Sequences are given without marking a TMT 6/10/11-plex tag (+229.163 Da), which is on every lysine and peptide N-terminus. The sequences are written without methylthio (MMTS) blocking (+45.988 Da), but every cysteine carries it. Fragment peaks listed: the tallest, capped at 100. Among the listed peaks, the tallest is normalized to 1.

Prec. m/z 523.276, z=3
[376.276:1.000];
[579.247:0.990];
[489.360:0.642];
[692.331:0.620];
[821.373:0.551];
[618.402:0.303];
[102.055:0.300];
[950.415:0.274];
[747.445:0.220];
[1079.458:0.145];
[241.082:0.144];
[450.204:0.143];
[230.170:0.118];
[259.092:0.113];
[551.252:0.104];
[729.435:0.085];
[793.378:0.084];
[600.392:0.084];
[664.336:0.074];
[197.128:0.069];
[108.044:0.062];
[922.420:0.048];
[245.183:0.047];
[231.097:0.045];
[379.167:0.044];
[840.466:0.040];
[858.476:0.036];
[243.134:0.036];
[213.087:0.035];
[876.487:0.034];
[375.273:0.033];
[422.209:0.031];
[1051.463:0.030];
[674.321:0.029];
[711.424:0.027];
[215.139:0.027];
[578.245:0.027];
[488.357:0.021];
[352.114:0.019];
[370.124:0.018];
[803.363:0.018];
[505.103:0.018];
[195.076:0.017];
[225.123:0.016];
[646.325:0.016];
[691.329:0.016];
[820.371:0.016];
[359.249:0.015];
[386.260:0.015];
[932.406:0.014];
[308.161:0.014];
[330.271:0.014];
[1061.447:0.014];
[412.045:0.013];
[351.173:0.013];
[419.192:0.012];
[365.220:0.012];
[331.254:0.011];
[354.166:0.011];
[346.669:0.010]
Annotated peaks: y1 = 376.28; y2 = 489.36; y2^2 = 245.18; y3 = 618.40; y4 = 747.45; y5 = 876.49; b1 = 379.17; b2 = 450.20; b3 = 579.25; b4 = 692.33; b5 = 821.37; b6 = 950.42; b7 = 1079.46; y1-NH3 = 359.25; y3-H2O = 600.39; y4-H2O = 729.44; y4-H2O^2 = 365.22; y5-H2O = 858.48; b4-H2O = 674.32; b5-H2O = 803.36; b6-H2O = 932.41; b7-H2O = 1061.45; a1 = 351.17; a2 = 422.21; a3 = 551.25; a4 = 664.34; a5 = 793.38; a6 = 922.42; a7 = 1051.46; internal-EL-CO = 215.14; internal-EL-H2O = 225.12; internal-EE-CO = 231.10; internal-EE-H2O = 241.08; internal-EL = 243.13; internal-EE = 259.09; immonium E = 102.06; whole tag = 230.17
Best match: CAELEEELK
ID confidence: very strong, 99%
Theoretical neutral mass: 1566.8039 Da
Intensity explained: 92%
Bonds covered: 8 of 8
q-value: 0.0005
Source protein: Tropomyosin alpha-1 chain (Tpm1, P58771)
Organism: Mus musculus
Precursor neutral mass: 1566.806 Da

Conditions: Origin (species): Mus musculus. Conditions of this sample: strain: C57BL/6J; material: quadriceps muscle; extract: TiO2 phosphopeptide enrichment (acetyl-lysine flow-through); sex: female; mixed groups: young, aged, aged + Corylin, pooled reference. Cleaved with trypsin. The peptides were measured on Orbitrap Fusion Lumos.